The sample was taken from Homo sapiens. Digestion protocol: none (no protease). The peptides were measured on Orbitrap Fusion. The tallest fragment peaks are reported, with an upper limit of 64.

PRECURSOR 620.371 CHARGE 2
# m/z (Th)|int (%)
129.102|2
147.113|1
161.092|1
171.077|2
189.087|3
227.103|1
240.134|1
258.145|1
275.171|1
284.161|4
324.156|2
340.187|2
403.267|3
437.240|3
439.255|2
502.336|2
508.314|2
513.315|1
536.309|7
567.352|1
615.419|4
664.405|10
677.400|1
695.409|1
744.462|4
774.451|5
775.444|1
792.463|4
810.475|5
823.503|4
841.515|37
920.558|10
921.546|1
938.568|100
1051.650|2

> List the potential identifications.
STIPPELVKQK
Match probability: 0.99

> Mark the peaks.
m/z 129.102: y1-H2O
m/z 147.113: y1
m/z 161.092: a2
m/z 171.077: b2-H2O
m/z 189.087: b2
m/z 227.103: int PE
m/z 258.145: y2-NH3
m/z 275.171: y2
m/z 284.161: b3-H2O
m/z 324.156: int PPE
m/z 340.187: int PEL
m/z 403.267: y3
m/z 437.240: int IPPE
m/z 439.255: int PELV
m/z 502.336: y4
m/z 536.309: int PPELV
m/z 567.352: int PELVK
m/z 615.419: y5
m/z 664.405: int PPELVK
m/z 695.409: int PELVKQ
m/z 744.462: y6
m/z 823.503: y7-H2O
m/z 841.515: y7
m/z 920.558: y8-H2O
m/z 921.546: y8-NH3
m/z 938.568: y8
m/z 1051.650: y9

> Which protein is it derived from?
Serine/threonine-protein kinase RIO2 (RIOK2, Q9BVS4), residues 494 to 504.

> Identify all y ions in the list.
y1, y2, y3, y4, y5, y6, y7, y8 and y9.

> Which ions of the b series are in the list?
b2.